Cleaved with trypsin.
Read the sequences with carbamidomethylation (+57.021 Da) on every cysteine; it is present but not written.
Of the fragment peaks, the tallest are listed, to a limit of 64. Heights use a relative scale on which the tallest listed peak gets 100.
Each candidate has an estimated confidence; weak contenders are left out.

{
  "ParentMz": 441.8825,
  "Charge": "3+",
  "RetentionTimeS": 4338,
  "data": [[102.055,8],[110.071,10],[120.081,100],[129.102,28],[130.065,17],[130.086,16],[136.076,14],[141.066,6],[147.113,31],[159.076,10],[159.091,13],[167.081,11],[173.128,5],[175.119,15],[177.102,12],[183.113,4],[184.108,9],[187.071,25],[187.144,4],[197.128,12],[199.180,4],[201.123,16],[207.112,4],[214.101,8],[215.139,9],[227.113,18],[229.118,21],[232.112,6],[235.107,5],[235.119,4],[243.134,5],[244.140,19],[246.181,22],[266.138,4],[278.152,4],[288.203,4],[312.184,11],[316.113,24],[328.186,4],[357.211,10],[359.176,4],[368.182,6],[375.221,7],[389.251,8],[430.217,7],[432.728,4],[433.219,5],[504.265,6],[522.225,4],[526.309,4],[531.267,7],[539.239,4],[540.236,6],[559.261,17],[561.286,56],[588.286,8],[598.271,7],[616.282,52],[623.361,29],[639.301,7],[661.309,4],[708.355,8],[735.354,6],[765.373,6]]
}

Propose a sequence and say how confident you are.
SRWEGFGEEVK
Certainty: 99%

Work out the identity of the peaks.
147.113 = y_1, 246.181 = y_2, 375.221 = y_3, 504.265 = y_4, 561.286 = y_5, 708.355 = y_6, 765.373 = y_7, 244.140 = b_2, 430.217 = b_3, 559.261 = b_4, 616.282 = b_5, 129.102 = y_1-H2O, 130.086 = y_1-NH3, 357.211 = y_3-H2O, 227.113 = b_2-NH3, 598.271 = b_5-H2O, 531.267 = a_4, 588.286 = a_5, 159.076 = internal EG-CO, 187.071 = internal EG, 201.123 = internal EV-CO, 229.118 = internal EV, 316.113 = internal GEE, 102.055 = imm. E, 120.081 = imm. F, 159.091 = imm. W

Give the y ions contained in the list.
y1, y2, y3, y4, y5, y6 and y7.